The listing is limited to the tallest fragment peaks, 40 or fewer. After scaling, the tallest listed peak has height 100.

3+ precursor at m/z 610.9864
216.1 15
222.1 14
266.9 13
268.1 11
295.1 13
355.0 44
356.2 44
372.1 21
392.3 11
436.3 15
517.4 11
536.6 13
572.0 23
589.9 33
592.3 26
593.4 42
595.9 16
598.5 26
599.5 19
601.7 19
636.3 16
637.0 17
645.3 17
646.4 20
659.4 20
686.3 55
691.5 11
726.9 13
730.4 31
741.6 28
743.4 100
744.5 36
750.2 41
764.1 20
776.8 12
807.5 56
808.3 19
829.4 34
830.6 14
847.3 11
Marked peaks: 517.4 y4, 646.4 y5 +E, 743.4 y6 +P, 436.3 y7 2+ +Q, 536.6 y9 2+ +SL, 572.0 y10 2+ +A, 636.3 y11 2+ +E, 686.3 y12 2+ +V, 750.2 y13 2+ +Q, 847.3 b7, 593.4 b10 2+ +LQP, 744.5 y6 isotope
Best candidate: (cam)-M(ox)QQVEASLQPETLRK
Est. probability: 65%
Observed mass: 1829.937 Da

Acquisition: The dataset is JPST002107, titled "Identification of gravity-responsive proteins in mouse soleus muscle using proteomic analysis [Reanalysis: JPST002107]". The sample originates from Mus musculus. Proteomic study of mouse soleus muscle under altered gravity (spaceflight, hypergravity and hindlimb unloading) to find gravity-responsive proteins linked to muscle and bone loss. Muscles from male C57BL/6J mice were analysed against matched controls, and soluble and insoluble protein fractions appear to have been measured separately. Experimental condition: strain: C57BL/6J; material: soleus muscle; treatment: spaceflight. Peptides were generated by digestion with trypsin. Run on LTQ Orbitrap Elite. Fragments were measured at unit resolution, so match them within 0.5 m/z.